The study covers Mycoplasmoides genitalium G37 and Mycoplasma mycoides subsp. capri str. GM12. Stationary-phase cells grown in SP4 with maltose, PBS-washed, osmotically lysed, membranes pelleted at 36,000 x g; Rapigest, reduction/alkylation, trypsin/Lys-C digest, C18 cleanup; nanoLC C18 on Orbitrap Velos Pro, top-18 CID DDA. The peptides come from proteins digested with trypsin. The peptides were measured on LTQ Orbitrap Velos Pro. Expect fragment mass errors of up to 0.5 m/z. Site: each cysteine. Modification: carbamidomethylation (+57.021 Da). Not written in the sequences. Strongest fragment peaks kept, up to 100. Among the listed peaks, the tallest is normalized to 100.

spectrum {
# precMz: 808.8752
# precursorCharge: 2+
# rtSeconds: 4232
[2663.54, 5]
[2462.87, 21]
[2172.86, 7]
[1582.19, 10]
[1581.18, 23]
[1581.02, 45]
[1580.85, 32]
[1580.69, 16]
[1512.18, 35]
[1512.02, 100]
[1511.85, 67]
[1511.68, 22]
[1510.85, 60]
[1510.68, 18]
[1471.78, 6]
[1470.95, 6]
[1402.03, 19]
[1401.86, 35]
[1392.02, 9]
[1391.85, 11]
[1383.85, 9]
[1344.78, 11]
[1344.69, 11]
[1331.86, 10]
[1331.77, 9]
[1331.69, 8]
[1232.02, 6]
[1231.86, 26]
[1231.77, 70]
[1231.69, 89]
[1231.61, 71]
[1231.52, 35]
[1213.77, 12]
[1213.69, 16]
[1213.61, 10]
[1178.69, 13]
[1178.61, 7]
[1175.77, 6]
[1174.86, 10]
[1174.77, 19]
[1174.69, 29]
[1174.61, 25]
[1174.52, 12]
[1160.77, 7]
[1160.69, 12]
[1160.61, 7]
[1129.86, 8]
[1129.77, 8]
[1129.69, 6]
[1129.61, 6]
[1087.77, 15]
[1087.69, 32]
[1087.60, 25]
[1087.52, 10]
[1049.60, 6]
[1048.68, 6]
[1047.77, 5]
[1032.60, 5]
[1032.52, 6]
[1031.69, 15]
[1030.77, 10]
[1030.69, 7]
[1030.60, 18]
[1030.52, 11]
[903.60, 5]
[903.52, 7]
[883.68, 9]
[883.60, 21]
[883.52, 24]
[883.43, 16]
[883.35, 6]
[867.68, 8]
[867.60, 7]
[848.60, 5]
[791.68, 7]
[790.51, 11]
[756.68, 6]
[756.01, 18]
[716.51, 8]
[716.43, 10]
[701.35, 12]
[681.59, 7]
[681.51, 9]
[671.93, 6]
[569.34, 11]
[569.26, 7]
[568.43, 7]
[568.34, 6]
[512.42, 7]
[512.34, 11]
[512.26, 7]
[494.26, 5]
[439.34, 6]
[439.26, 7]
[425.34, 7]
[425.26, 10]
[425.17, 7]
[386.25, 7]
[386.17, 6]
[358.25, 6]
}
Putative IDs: {"SGAGLGSGFSDLEYEK": "fairly high"}
Modified residues: none; Molecular formula: C70H105N17O27; Error: -0.5 ppm; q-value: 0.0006; Protein: Alanine dehydrogenase (ald, A0AAE2JTL9); Neutral mass: 1615.736 Da; Order not fixed by the main ion series: S1-A3, S10-D11, Y14-E15
Peaks accounted for:
  1231.69 y11
  1401.86 y13
  1087.69 y9
  1174.69 y10
  883.52 y7
  1030.60 y8
  1213.69 y11-H2O
  1178.69 b13
  701.35 y13++
  1160.69 b13-H2O
  569.34 b8-H2O
  1344.78 y12
  512.34 b7-H2O
  425.26 b6-H2O
  716.43 b9-H2O
  1383.85 y13-H2O
  681.51 y5
  439.26 y3
  568.43 y4
  386.25 b5
  756.68 y15-H2O++
  1049.60 b12
  1471.78 b15 isotope
  1470.95 b15
  358.25 a5